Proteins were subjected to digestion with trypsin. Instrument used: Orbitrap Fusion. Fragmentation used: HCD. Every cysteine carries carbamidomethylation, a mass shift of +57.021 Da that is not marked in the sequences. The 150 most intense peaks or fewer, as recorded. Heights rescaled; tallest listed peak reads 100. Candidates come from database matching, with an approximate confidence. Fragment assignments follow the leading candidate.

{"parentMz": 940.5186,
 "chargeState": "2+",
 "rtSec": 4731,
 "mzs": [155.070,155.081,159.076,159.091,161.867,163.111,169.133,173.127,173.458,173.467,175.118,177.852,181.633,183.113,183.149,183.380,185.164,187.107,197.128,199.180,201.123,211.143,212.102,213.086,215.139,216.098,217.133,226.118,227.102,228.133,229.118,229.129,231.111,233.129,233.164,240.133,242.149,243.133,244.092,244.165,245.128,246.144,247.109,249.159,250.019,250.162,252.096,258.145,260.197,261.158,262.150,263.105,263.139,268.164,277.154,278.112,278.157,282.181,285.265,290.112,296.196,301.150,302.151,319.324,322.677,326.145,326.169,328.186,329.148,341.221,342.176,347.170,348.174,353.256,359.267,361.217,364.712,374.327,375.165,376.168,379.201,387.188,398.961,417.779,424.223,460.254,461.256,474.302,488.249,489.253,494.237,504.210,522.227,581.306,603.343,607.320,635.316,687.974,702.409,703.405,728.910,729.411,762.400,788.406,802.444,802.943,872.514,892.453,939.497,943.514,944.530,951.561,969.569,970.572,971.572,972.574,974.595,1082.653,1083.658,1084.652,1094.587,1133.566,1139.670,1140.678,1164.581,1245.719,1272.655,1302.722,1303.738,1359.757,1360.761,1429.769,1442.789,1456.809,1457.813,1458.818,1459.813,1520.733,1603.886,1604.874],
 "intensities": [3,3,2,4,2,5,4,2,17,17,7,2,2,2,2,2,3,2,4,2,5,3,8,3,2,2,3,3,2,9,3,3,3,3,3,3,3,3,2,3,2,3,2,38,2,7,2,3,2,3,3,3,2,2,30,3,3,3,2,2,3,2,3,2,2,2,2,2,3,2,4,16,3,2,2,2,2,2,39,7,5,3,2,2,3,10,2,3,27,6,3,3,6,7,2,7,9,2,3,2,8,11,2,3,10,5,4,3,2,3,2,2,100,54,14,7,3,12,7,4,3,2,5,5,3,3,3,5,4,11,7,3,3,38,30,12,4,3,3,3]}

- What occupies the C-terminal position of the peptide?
  Arginine, i.e. R.

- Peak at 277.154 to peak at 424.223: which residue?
  Observed 147.069, residue mass 147.068, matched to phenylalanine (F).

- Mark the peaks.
  y1 +R	175.118
y2 +S	262.150
y3 +V	361.217
y4 +I	474.302
y5 +E	603.343
y6 +V	702.409
y8 +GL	872.514
y9 +P	969.569
y10 +I	1082.653
y11 +Y	1245.719
y13 +GG	1359.757
y14 +P	1456.809
y14++	728.910
y15 +F	1603.886
y15++	802.444
b2 +YI	277.154
b3 +F	424.223
b6 +PGG	635.316
y9-H2O	951.561
a2	249.159
a6	607.320
internal-PG	155.081
internal-IP-CO	183.149
internal-VS	187.107
internal-VE-CO	201.123
internal-IP	211.143
internal-PGG	212.102
internal-EI-CO	215.139
internal-FP-CO	217.133
internal-VE	229.118
internal-IF-CO	233.164
internal-EI	243.133
internal-FP	245.128
internal-IF	261.158
internal-IPG	268.164
internal-GGY	278.112
internal-FPG	302.151
internal-PGGY	375.165
internal-PGGYI	488.249
a2 iso1	250.162
b2 iso1	278.157
internal-PGGY iso1	376.168
internal-PGGYI iso1	489.253
y14++ iso1	729.411
y15++ iso1	802.943
y9 iso1	970.572
y9 iso2	971.572
y9 iso3	972.574
y10 iso1	1083.658
y13 iso1	1360.761
y14 iso1	1457.813
y14 iso2	1458.818
y14 iso3	1459.813

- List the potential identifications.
  YIFPGGYIPGLVEIVSR
Chance of being right: 99%

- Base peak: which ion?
  The peak at m/z 969.569 is y9: the last 9 residues (PGLVEIVSR), charge 1+.

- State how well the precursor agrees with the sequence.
  Calc. m/z 940.5195, error -0.9 ppm.